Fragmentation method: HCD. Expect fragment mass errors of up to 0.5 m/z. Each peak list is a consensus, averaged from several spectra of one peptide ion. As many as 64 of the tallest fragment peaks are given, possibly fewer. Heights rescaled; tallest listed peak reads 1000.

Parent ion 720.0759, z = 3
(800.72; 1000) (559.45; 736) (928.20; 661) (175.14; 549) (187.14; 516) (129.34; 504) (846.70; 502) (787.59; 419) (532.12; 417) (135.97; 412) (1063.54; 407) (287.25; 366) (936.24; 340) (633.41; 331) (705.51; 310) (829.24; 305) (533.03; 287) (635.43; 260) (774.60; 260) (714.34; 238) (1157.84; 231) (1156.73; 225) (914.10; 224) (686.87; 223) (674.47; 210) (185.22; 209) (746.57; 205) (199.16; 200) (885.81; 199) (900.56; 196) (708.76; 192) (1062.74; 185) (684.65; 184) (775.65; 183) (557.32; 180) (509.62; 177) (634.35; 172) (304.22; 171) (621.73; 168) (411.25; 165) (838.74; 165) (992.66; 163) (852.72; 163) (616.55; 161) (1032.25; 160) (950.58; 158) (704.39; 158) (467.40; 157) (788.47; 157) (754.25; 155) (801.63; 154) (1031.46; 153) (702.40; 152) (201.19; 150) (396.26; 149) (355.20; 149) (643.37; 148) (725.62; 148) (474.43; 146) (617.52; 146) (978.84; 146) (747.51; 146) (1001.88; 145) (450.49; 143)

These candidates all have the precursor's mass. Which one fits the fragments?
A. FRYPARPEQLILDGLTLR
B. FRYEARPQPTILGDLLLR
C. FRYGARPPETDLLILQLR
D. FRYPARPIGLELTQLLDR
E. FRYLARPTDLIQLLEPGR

Final answer: A, FRYPARPEQLILDGLTLR. Matching b and y ions: 20 for A, 10 for B, 9 for C, 11 for D and 9 for E.

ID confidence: 99%
Marked peaks: 135.97: immonium Y, 175.14: y1, 287.25: b2-NH3, 304.22: b2, 396.26: b6++, 467.40: b3, 509.62: b8++, 559.45: y5, 635.43: b5, 674.47: y6, 684.65: y12++, 714.34: p-H2O+++, 787.59: y7, 788.47: y7 iso1, 800.72: b13++, 829.24: b14++, 846.70: y15++, 885.81: b15++, 900.56: y8, 928.20: y16++, 936.24: b16++, 992.66: b17++